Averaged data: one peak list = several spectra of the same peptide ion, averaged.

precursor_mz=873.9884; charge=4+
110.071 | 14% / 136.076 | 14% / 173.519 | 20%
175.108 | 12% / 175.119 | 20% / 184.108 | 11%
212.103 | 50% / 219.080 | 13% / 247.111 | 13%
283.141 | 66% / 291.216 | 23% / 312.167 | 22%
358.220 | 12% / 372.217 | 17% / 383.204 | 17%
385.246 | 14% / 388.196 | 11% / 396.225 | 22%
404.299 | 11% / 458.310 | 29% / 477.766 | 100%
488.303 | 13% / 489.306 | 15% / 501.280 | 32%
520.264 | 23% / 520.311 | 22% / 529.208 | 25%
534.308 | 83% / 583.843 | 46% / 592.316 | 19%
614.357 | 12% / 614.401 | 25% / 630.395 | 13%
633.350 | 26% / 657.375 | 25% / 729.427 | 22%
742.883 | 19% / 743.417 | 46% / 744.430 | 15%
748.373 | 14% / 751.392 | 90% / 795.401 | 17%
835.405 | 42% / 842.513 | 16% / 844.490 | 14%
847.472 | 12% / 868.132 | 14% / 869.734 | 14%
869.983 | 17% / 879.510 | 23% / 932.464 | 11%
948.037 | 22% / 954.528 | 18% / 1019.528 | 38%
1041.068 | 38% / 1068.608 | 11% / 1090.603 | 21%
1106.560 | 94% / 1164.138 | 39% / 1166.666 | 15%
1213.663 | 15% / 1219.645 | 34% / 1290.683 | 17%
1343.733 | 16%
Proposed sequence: (itraq4)-RLSNQPNLVFVGEHAK(itraq4)APEFQIDLNIVR
P(correct): 0.90
Also possible: n/a
PTMs: an iTRAQ 4-plex tag on the N-terminus and an iTRAQ 4-plex tag on K16 | Elemental formula: C152[13C]6H254N44[15N]2O43 | Bonds covered: 13 of 27 | Order taken from the database: R1-Q5, P6-N7, G12-E13, A15-A17, P18-Q21, L24-V27
Ion assignments:
110.071 | 14% "immonium H" / 136.076 | 14% "?" / 173.519 | 20% "?"
175.108 | 12% "?" / 175.119 | 20% "y1" / 184.108 | 11% "?"
212.103 | 50% "?" / 219.080 | 13% "?" / 247.111 | 13% "?"
283.141 | 66% "?" / 291.216 | 23% "?" / 312.167 | 22% "?"
358.220 | 12% "?" / 372.217 | 17% "b5++" / 383.204 | 17% "?"
385.246 | 14% "?" / 388.196 | 11% "?" / 396.225 | 22% "?"
404.299 | 11% "?" / 458.310 | 29% "?" / 477.766 | 100% "b7++"
488.303 | 13% "?" / 489.306 | 15% "?" / 501.280 | 32% "?"
520.264 | 23% "?" / 520.311 | 22% "?" / 529.208 | 25% "?"
534.308 | 83% "b8++" / 583.843 | 46% "b9++" / 592.316 | 19% "?"
614.357 | 12% "?" / 614.401 | 25% "y5" / 630.395 | 13% "?"
633.350 | 26% "?" / 657.375 | 25% "b10++" / 729.427 | 22% "y6"
742.883 | 19% "?" / 743.417 | 46% "?" / 744.430 | 15% "?"
748.373 | 14% "?" / 751.392 | 90% "?" / 795.401 | 17% "?"
835.405 | 42% "?" / 842.513 | 16% "y7" / 844.490 | 14% "?"
847.472 | 12% "?" / 868.132 | 14% "?" / 869.734 | 14% "prec-NH3++++"
869.983 | 17% "prec-NH3++++ 13C" / 879.510 | 23% "y14++" / 932.464 | 11% "?"
948.037 | 22% "y15++" / 954.528 | 18% "b7" / 1019.528 | 38% "?"
1041.068 | 38% "y17++" / 1068.608 | 11% "?" / 1090.603 | 21% "y18++"
1106.560 | 94% "?" / 1164.138 | 39% "y19++" / 1166.666 | 15% "b9"
1213.663 | 15% "y20++" / 1219.645 | 34% "?" / 1290.683 | 17% "?"
1343.733 | 16% "y11"

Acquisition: Material from Plasmodium falciparum was analysed. Fragmentation | HCD.